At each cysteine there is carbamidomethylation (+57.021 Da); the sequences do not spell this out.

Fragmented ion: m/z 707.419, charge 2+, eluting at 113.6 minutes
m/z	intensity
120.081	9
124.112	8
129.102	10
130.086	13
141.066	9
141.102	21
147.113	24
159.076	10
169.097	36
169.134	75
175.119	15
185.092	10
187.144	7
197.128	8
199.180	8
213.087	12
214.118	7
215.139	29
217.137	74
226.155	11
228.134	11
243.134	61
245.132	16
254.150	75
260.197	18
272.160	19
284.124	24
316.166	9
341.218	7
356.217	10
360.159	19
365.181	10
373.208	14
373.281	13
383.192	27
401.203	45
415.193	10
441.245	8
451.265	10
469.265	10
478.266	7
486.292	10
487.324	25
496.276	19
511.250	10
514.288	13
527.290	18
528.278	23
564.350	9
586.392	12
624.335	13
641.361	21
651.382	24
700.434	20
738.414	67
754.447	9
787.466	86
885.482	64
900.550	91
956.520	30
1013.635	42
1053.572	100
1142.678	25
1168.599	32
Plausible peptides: {"GTIEILSNVNLIK": 0.99}
Modified residues: none | Matched intensity: 41% | Bond coverage: 11 of 12 | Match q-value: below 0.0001 | Protein: Large ribosomal subunit protein uL10 (A0A8C4DG14) | Location: 150-162 | Neutral mass: 1412.823 Da | Residues the ladder does not order: G1-T2
Fragment matches:
* 900.550 = y8
* 787.466 = y7
* 254.150 = b3-H2O
* 401.203 = b4
* 1013.635 = y9
* 383.192 = b4-H2O
* 1142.678 = y10
* 487.324 = y4
* 147.113 = y1
* 700.434 = y6
* 496.276 = b5-H2O
* 272.160 = b3
* 260.197 = y2
* 373.208 = a4
* 130.086 = y1-NH3
* 514.288 = b5
* 373.281 = y3
* 586.392 = y5
* 129.102 = y1-H2O
* 356.217 = int(IEI)
* 415.193 = int(SNVN)
* 486.292 = a5
* 159.076 = b2
* 141.066 = b2-H2O
* 441.245 = int(NVNL)
* 341.218 = int(NLI)
Another precursor seems to contribute: IMDPAFSSLYLR, 2+, precursor 706.87. Ions: y1 175.119, b2 245.132, b3 360.159, y3 451.265, y4 564.350, y5 651.382, y6 738.414, y7 885.482, y8 956.520, y9 1053.572, y10 1168.599

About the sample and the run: Sample: Dicentrarchus labrax. Proteolytic enzyme: trypsin. The spectra were recorded on Q Exactive.